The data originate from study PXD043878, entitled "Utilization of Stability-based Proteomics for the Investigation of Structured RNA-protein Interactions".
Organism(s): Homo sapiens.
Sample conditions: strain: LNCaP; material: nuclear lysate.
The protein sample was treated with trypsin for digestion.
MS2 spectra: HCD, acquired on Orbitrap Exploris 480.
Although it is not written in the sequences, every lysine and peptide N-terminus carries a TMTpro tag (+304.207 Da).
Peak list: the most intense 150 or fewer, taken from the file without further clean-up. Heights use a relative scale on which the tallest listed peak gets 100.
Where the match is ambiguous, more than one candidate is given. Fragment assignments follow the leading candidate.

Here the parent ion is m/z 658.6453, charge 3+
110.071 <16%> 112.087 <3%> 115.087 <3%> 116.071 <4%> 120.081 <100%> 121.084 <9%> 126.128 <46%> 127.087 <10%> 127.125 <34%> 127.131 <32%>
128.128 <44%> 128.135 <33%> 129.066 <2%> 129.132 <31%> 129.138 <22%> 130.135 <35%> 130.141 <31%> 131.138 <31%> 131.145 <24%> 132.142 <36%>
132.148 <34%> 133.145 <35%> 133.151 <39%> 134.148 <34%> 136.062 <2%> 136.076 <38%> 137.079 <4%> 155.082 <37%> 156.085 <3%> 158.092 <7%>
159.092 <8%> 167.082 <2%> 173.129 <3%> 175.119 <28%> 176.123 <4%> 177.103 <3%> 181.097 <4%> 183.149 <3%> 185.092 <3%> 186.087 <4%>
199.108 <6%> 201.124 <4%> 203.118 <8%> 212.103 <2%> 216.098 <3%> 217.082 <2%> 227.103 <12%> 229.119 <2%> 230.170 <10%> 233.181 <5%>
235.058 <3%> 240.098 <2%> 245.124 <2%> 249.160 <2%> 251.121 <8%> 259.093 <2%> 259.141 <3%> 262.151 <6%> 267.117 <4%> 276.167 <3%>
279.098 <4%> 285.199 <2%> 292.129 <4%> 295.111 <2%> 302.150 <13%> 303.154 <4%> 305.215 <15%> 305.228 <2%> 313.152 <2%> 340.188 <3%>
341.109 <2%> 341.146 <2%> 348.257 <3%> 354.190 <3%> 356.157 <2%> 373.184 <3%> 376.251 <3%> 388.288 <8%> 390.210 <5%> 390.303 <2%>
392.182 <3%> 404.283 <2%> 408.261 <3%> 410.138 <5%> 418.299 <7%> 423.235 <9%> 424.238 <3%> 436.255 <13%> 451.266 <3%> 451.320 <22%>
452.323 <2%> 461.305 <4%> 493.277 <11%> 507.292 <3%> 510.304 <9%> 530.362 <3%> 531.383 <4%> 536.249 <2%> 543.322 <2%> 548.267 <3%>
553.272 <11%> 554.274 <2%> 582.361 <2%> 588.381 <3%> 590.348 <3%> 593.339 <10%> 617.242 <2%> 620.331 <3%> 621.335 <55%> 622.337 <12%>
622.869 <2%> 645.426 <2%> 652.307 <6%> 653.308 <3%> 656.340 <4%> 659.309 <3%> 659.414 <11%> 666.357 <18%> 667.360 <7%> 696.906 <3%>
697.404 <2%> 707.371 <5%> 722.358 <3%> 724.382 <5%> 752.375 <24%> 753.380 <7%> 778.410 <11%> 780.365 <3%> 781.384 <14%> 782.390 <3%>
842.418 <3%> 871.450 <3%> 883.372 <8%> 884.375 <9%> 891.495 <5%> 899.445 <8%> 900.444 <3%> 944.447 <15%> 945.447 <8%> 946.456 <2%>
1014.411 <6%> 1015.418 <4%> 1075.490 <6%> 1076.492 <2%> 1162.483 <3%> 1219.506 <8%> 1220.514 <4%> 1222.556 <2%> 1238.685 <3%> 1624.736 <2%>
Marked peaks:
- 112.087: immonium R-NH3
- 120.081: immonium F
- 121.084: immonium F M+1
- 126.128: reporter
- 127.125: reporter
- 127.131: reporter
- 128.128: reporter
- 128.135: reporter
- 129.132: reporter
- 129.138: reporter
- 130.135: reporter
- 130.141: reporter
- 131.138: reporter
- 131.145: reporter
- 132.142: reporter
- 132.148: reporter
- 133.145: reporter
- 133.151: reporter
- 134.148: reporter
- 136.076: immonium Y
- 137.079: immonium Y M+1
- 158.092: y1-NH3
- 175.119: y1
- 176.123: y1 M+1
- 186.087: int. GQ
- 201.124: int. DL-CO
- 216.098: int. QS
- 229.119: int. DL
- 245.124: y2-NH3
- 262.151: y2
- 267.117: int. MY-CO
- 279.098: int. YD
- 292.129: int. YQ
- 295.111: int. MY
- 305.215: cleaved tag
- 373.184: y3-NH3
- 390.210: y3
- 392.182: int. YDL
- 408.261: a1
- 410.138: int. MYD
- 436.255: b1
- 493.277: b2
- 536.249: y4-NH3
- 553.272: y4
- 554.274: y4 M+1
- 593.339: a3
- 621.335: b3
- 622.337: b3 M+1
- 666.357: y5
- 667.360: y5 M+1
- 724.382: a4
- 752.375: b4
- 753.380: b4 M+1
- 781.384: y6
- 782.390: y6 M+1
- 871.450: a5
- 899.445: b5
- 900.444: b5 M+1
- 944.447: y7
- 945.447: y7 M+1
- 946.456: y7 M+2
- 1075.490: y8
- 1076.492: y8 M+1
- 1222.556: y9
Leading candidate: MGQMFMYDLYQSR
Reliability: 0.99
Calculated monoisotopic mass: 1972.9170 Da
Precursor mass error: -1.5 ppm
Explained intensity: 71%
Cleavages seen: 12 of 12
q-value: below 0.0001
Species: Homo sapiens
Precursor neutral mass: 1972.914 Da